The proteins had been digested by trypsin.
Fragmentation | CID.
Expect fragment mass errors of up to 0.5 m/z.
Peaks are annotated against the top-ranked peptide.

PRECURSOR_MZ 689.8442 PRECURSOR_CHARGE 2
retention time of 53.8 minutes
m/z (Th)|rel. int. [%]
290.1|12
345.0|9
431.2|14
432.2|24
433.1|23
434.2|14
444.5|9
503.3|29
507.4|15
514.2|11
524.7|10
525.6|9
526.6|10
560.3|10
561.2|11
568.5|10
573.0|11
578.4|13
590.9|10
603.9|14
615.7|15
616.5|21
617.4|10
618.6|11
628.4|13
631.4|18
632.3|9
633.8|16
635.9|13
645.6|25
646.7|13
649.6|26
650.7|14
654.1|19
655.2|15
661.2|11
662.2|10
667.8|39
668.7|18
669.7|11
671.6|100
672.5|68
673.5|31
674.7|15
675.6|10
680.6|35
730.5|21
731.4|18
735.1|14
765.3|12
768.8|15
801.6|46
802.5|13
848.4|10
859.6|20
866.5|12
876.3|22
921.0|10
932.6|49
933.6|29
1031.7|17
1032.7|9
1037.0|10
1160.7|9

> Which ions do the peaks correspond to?
y2+ +DR: 290.1
y4+ +NV: 503.3
y5+ +I: 616.5
y6+ +N: 730.5
y7+ +A: 801.6
y8+ +M: 932.6
y9+ +V: 1031.7
y10+ +E: 1160.7
b5+: 578.4
b6-H2O+: 631.4
b8-NH3+: 859.6
p-H2O++: 680.6
y5+ M+1: 617.4
b6-H2O+ M+1: 632.3
y7+ M+1: 802.5
y8+ M+1: 933.6
y9+ M+1: 1032.7

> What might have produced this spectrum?
FAEVMANINVDR
Estimated confidence: secure, 99%

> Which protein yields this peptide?
Large ribosomal subunit protein uL4 (rplD, A0A1M5ZRQ2, Butyrivibrio fibrisolvens), residues 139 to 150.

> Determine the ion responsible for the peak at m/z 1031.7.
The peak at m/z 1031.7 belongs to y9+, i.e. the last 9 residues (VMANINVDR), charge 1+.